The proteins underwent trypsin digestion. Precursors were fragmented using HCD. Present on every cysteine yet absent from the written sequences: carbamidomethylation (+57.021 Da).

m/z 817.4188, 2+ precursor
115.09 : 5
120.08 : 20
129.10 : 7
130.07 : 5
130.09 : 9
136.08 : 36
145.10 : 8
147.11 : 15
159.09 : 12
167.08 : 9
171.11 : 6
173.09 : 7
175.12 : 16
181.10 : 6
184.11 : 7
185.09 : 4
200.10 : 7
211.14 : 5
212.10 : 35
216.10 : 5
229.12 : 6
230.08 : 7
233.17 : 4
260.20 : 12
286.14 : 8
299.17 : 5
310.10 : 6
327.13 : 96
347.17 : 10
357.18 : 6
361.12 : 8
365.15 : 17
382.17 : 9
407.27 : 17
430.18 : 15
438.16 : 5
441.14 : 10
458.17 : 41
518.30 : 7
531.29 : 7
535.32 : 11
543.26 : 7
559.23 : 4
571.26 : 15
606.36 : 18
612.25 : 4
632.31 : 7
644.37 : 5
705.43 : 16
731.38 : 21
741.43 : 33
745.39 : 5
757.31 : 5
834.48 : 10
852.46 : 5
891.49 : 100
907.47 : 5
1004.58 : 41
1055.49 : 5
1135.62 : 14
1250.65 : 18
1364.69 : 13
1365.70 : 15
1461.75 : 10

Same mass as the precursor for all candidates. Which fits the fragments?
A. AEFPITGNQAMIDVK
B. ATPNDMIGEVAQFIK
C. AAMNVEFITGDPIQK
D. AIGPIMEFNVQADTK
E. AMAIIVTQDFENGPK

Answer: B
b and y ions matched: 1 for A, 15 for B, 1 for C, 1 for D and 1 for E.

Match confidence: 0.99
Peak identities: 120.08 -> immonium F, 129.10 -> y1-H2O, 130.09 -> y1-NH3, 145.10 -> a2, 147.11 -> y1, 171.11 -> IG internal, 173.09 -> b2, 184.11 -> PN-CO internal, 200.10 -> AQ internal, 212.10 -> PN internal, 229.12 -> EV internal, 230.08 -> ND internal, 260.20 -> y2, 286.14 -> GEV internal, 299.17 -> VAQ internal, 327.13 -> PND internal, 347.17 -> AQF internal, 357.18 -> GEVA internal, 361.12 -> NDM internal, 407.27 -> y3, 458.17 -> PNDM internal, 518.30 -> y4-NH3, 535.32 -> y4, 571.26 -> PNDMI internal, 606.36 -> y5, 612.25 -> b6-H2O, 705.43 -> y6, 731.38 -> y13(2+), 834.48 -> y7, 891.49 -> y8, 1004.58 -> y9, 1135.62 -> y10, 1250.65 -> y11, 1364.69 -> y12, 1365.70 -> y12 M+1, 1461.75 -> y13